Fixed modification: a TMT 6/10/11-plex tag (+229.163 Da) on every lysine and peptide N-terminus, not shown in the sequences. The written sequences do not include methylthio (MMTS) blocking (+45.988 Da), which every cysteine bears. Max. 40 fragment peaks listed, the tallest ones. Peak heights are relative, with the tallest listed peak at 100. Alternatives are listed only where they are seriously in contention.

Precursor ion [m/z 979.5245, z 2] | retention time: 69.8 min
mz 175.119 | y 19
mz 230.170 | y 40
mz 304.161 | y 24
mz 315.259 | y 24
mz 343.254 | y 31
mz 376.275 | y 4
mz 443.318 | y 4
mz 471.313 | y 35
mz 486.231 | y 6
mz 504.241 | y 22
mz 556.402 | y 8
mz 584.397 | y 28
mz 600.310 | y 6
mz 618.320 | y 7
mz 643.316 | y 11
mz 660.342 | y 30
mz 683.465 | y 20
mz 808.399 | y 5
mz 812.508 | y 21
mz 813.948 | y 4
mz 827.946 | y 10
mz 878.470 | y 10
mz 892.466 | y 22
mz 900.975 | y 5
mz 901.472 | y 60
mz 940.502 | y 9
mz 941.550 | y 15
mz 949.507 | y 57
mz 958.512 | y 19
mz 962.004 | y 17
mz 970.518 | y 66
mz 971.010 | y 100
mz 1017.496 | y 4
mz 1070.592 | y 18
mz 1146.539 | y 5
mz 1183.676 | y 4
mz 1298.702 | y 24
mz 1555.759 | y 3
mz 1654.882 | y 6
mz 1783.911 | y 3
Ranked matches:
#1 IQLVEEELDRAQ[+0.9840]ER (firm, 98%)
Chemical formula: C80[13C]4H141N22[15N]O30; Precursor error: +1.3 ppm; Explained intensity: 75%; Backbone bonds with an ion: 12 of 13; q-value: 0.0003; Observed mass: 1957.034 Da; Order taken from the database: A11-Q12
Fragment assignments:
mz 175.119 | y 19 | id y1
mz 230.170 | y 40 | id tag ion
mz 304.161 | y 24 | id y2
mz 315.259 | y 24 | id a1
mz 343.254 | y 31 | id b1
mz 376.275 | y 4 | id unassigned
mz 443.318 | y 4 | id a2
mz 471.313 | y 35 | id b2
mz 486.231 | y 6 | id y4-H2O
mz 504.241 | y 22 | id y4
mz 556.402 | y 8 | id a3
mz 584.397 | y 28 | id b3
mz 600.310 | y 6 | id unassigned
mz 618.320 | y 7 | id unassigned
mz 643.316 | y 11 | id y5-NH3
mz 660.342 | y 30 | id y5
mz 683.465 | y 20 | id b4
mz 808.399 | y 5 | id y13++
mz 812.508 | y 21 | id b5
mz 813.948 | y 4 | id unassigned
mz 827.946 | y 10 | id b12++
mz 878.470 | y 10 | id unassigned
mz 892.466 | y 22 | id b13++
mz 900.975 | y 5 | id unassigned
mz 901.472 | y 60 | id unassigned
mz 940.502 | y 9 | id unassigned
mz 941.550 | y 15 | id b6
mz 949.507 | y 57 | id unassigned
mz 958.512 | y 19 | id unassigned
mz 962.004 | y 17 | id unassigned
mz 970.518 | y 66 | id prec-H2O++
mz 971.010 | y 100 | id prec-NH3++
mz 1017.496 | y 4 | id y8
mz 1070.592 | y 18 | id b7
mz 1146.539 | y 5 | id y9
mz 1183.676 | y 4 | id b8
mz 1298.702 | y 24 | id b9
mz 1555.759 | y 3 | id unassigned
mz 1654.882 | y 6 | id b12
mz 1783.911 | y 3 | id unassigned

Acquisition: Sample: Mus musculus. Sample details: strain: C57BL/6J; material: quadriceps muscle; extract: TiO2 phosphopeptide enrichment (acetyl-lysine flow-through); sex: male; mixed groups: young, aged, aged + Corylin, pooled reference. The protease here was trypsin. Acquired on Orbitrap Fusion Lumos.